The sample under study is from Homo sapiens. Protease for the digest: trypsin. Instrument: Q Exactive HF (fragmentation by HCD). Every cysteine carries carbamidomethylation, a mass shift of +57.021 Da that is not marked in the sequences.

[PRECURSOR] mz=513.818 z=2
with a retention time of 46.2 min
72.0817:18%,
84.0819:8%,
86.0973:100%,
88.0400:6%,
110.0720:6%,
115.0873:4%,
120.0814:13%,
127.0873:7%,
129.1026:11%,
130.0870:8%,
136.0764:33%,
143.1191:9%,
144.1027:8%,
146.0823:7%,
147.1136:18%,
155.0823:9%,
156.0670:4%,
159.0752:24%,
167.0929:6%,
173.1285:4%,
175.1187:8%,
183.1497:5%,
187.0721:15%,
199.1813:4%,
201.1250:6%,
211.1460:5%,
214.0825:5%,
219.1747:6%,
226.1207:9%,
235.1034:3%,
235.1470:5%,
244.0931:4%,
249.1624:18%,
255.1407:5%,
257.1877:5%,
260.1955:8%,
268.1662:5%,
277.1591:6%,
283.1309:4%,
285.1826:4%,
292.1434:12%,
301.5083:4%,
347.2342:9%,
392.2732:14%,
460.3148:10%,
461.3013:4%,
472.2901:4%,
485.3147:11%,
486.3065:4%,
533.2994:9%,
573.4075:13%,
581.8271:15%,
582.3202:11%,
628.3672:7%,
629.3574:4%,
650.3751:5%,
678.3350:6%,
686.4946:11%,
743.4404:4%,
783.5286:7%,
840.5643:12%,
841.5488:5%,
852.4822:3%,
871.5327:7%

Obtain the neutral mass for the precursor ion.
1025.621 Da, which is the difference m/z − 1.00728 multiplied by 2.

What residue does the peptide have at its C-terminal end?
Lysine, i.e. K.

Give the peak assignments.
- 147.11: y1
- 260.20: y2
- 347.23: y3
- 460.31: y4
- 573.41: y5
- 686.49: y6
- 783.53: y7
- 392.27: y7++
- 840.56: y8
- 187.07: b2
- 244.09: b3
- 129.10: y1-H2O
- 130.09: y1-NH3
- 88.04: a1
- 159.08: a2
- 127.09: int. GP-CO
- 155.08: int. GP
- 173.13: int. IS-CO
- 183.15: int. PL-CO
- 201.13: int. IS
- 211.15: int. PL
- 226.12: int. AGP
- 268.17: int. GPL
- 84.08: K-NH3 immonium
- 86.10: L/I immonium

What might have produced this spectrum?
DAGPLLISLK
Assignment confidence: very strong, 99%

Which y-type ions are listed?
y1, y2, y3, y4, y5, y6, y7 and y8.

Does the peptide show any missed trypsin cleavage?
No missed sites.

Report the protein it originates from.
Coronin-1A (CORO1A, P31146), residues 384 to 393.

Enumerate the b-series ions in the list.
b2 and b3.